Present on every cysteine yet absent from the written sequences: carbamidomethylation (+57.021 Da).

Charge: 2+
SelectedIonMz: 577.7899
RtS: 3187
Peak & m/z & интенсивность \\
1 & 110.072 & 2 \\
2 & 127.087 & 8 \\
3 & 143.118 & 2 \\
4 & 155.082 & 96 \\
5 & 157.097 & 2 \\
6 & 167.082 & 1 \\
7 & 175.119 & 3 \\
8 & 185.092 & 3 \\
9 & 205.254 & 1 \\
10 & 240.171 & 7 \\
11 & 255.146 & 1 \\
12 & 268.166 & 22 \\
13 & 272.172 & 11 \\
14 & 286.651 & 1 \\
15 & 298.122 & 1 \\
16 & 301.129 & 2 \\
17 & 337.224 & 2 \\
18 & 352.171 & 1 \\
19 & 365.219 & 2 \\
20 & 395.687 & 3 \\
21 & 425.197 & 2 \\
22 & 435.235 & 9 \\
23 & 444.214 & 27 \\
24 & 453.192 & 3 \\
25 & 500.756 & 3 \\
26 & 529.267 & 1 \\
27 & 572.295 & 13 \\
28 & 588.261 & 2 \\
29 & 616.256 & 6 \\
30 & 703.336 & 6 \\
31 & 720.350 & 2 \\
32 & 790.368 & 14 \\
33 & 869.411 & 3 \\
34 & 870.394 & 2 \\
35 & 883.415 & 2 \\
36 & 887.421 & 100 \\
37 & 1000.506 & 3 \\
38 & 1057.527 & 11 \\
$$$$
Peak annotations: 175.119: y1 +R; 272.172: y2 +P; 435.235: y3 +Y; 572.295: y4 +H; 703.336: y5 +M; 352.171: y5^2+; 790.368: y6 +S; 395.687: y6^2+; 887.421: y7 +P; 444.214: y7^2+; 1000.506: y8 +L; 500.756: y8^2+; 1057.527: y9 +G; 529.267: y9^2+; 155.082: b2 +PG; 268.166: b3 +L; 365.219: b4 +P; 720.350: b7 +SMH; 883.415: b8 +Y; 255.146: y2-NH3; 869.411: y7-H2O; 870.394: y7-NH3; 127.087: a2; 240.171: a3; 337.224: a4; 157.097: internal PS-CO; 167.082: internal PS-H2O; 185.092: internal PS; 301.129: internal HY; 453.192: internal PSMH; 616.256: internal PSMHY; 110.072: Imm-H
Possible identities:
1. PGLPSMHYPR - strong, 90%
Modifications: none | Precursor mass error: -4.3 ppm | Explained intensity: 98% | Source protein: Autism susceptibility gene 2 protein (AUTS2, Q8WXX7) | Residues: 1187-1196 | Measured neutral mass: 1153.565 Da

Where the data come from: The sample was prepared from Homo sapiens. Conditions of this sample: strain: U2OS; material: cells; method: Q Exactive HF; fraction: F3. MS/MS fragmentation: HCD.